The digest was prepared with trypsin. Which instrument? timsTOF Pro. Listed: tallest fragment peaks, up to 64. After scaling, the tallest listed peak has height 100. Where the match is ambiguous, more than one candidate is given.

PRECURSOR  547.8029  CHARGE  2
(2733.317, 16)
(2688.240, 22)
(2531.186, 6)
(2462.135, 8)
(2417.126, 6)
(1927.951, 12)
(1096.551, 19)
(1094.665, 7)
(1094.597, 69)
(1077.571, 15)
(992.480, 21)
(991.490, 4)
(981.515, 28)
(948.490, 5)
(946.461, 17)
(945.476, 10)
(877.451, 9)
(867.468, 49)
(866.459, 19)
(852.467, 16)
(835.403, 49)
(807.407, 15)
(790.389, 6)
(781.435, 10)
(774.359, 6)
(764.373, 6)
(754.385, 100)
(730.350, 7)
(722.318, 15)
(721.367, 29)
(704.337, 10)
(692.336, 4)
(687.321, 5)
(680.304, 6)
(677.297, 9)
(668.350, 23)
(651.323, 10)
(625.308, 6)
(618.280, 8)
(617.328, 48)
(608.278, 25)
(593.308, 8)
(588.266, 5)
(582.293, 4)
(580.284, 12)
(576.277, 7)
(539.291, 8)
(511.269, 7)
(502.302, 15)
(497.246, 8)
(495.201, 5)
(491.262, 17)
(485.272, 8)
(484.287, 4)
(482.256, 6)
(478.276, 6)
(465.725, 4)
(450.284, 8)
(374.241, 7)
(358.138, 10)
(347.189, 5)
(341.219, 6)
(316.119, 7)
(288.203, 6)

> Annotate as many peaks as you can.
b3+ at 341.219, int. DQN at 358.138, y3+ at 374.241, a4+ at 450.284, b4+ at 478.276, y8-H2O++ at 482.256, y4-H2O+ at 484.287, y4-NH3+ at 485.272, y8++ at 491.262, y4+ at 502.302, precursor-NH3++ at 539.291, b5-NH3+ at 576.277, b5+ at 593.308, y5+ at 617.328, b6-NH3+ at 704.337, b6+ at 721.367, y6+ at 754.385, b7+ at 835.403, y7+ at 867.468, b8+ at 948.490, y8+ at 981.515, precursor+ at 1094.597

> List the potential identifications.
LNLHDQNIK (confidence 99%)
Probable co-eluting peptide: DEALNHEIR, 2+, precursor 548.77. Ions: y2+ at 288.203, y5+ at 668.350, b6+ at 680.304, y6+ at 781.435, y7+ at 852.467